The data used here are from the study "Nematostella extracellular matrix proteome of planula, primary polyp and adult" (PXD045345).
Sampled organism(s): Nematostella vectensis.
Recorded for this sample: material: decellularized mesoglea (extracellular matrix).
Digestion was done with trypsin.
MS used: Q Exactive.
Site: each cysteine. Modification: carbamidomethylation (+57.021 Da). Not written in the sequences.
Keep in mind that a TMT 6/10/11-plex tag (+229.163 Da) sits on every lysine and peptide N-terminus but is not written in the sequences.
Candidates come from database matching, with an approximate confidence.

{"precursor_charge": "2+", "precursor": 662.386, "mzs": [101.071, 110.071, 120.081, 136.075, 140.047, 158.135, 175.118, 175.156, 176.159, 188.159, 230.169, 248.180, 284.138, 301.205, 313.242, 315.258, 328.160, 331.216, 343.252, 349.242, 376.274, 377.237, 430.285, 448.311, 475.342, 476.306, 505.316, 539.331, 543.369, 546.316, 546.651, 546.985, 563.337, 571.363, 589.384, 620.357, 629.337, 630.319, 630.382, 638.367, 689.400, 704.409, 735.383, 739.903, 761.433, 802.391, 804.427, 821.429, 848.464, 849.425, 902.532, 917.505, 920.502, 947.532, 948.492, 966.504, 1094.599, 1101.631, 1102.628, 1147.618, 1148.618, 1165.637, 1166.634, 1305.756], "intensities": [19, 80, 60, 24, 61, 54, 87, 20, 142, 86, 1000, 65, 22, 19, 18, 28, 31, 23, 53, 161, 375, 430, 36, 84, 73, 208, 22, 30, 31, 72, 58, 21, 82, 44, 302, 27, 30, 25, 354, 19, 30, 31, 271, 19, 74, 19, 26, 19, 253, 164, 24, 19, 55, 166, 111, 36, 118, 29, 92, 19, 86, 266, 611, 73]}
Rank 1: FVSGDNVK (prob. 99%)
Theoretical neutral mass: 1322.7600 Da | Explained intensity: 56% | Bond coverage: 7 of 7 | Organism: Nematostella vectensis | Precursor neutral mass: 1322.757 Da | Stretches of unproven order: none
Matched peaks:
376.274: y1
475.342: y2
589.384: y3
704.409: y4
761.433: y5
848.464: y6
947.532: y7
377.237: b1
476.306: b2
563.337: b3
620.357: b4
735.383: b5
849.425: b6
948.492: b7
349.242: a1
448.311: a2
821.429: a6
920.502: a7
120.081: imm(F)
230.169: tag ion